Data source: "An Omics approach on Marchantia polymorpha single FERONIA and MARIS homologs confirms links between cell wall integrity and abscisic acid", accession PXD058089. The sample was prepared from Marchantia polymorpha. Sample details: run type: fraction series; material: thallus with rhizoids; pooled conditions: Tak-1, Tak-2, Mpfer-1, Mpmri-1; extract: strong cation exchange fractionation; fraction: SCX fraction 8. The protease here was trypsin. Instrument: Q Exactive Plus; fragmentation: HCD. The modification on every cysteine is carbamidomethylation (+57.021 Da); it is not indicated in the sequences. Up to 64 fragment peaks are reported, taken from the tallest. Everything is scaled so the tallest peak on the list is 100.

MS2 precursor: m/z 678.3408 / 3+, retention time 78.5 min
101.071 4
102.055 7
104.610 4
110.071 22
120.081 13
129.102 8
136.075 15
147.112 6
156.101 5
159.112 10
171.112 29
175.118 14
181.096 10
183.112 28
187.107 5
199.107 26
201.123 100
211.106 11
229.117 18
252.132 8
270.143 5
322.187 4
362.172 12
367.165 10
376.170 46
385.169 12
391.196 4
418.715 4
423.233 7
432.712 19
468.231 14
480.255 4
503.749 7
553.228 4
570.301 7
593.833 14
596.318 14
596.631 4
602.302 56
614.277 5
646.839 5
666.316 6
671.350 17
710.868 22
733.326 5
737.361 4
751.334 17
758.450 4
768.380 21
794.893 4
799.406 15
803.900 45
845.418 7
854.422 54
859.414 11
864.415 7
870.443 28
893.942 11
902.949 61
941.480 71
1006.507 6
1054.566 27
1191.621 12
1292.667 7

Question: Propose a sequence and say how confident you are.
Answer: {"EVPTADGATHIAAQTFTFR": "firm, 99%"}

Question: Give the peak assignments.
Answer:
101.071 → imm(Q)
102.055 → a1
110.071 → imm(H)
120.081 → imm(F)
171.112 → int PT-CO
175.118 → y1
181.096 → int PT-H2O
199.107 → int PT
201.123 → a2
211.106 → b2-H2O
229.117 → b2
252.132 → int PTA-H2O
270.143 → int PTA
322.187 → y2
385.169 → int PTAD
423.233 → y3
570.301 → y4
596.318 → y10²⁺
602.302 → y17³⁺
646.839 → y11²⁺
671.350 → y5
710.868 → y13²⁺
768.380 → y14²⁺
794.893 → y15-H2O²⁺
799.406 → y6
803.900 → y15²⁺
845.418 → y16-H2O²⁺
854.422 → y16²⁺
870.443 → y7
893.942 → y17-H2O²⁺
902.949 → y17²⁺
941.480 → y8
1054.566 → y9
1191.621 → y10
1292.667 → y11